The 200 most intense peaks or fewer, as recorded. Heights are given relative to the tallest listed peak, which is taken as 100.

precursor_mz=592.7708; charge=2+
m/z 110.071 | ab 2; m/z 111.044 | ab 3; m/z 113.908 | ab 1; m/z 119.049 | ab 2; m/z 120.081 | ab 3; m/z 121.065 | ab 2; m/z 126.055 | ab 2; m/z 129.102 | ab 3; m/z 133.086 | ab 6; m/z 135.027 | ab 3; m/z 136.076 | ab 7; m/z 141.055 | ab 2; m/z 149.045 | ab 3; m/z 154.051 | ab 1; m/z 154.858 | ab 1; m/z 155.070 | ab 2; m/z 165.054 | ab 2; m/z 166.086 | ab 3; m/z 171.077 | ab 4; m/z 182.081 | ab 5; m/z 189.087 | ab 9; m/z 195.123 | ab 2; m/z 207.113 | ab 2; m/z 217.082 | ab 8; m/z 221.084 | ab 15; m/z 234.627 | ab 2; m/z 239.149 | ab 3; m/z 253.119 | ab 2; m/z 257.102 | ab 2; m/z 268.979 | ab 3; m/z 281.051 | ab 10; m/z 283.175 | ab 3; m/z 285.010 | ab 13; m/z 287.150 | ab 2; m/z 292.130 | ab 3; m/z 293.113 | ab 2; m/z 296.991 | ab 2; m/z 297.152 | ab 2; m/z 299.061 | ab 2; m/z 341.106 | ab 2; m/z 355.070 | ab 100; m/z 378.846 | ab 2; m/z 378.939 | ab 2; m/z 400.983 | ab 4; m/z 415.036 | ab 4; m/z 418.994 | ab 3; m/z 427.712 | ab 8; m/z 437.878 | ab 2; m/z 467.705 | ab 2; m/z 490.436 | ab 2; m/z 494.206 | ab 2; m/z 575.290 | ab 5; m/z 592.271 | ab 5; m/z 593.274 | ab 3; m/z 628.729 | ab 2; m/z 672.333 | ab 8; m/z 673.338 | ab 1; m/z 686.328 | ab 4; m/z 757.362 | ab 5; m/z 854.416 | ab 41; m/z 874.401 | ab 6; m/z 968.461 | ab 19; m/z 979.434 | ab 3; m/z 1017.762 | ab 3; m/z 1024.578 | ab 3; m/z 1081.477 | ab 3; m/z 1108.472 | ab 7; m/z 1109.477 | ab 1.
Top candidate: SENPANRYSF
Assignment confidence: near certain
Lower-ranked matches: -
Mods: none; Calculated mass: 1183.5258 Da; Precursor error: +1.1 ppm; Share of listed intensity explained: 28%; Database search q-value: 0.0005; Taxon: Homo sapiens; Observed mass: 1183.527 Da
Peak labels:
y1 166.09
y2 253.12
y5 686.33
y6 757.36
y7 854.42
y7++ 427.71
y8 968.46
b2 217.08
a2 189.09
imm. F 120.08
imm. Y 136.08

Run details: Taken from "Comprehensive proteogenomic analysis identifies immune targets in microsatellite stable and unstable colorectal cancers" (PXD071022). The sample under study is from Homo sapiens. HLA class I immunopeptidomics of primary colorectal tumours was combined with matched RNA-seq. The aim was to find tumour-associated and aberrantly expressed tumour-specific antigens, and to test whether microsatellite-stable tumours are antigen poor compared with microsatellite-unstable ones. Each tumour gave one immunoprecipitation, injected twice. Sample conditions: material: primary tumor tissue (colon); clinical group: colorectal signet ring cell carcinoma; extract: HLA class I peptides (W6/32 immunoprecipitation). Note that the peptides were measured with no protease digestion. For these measurements the instrument was Orbitrap Ascend.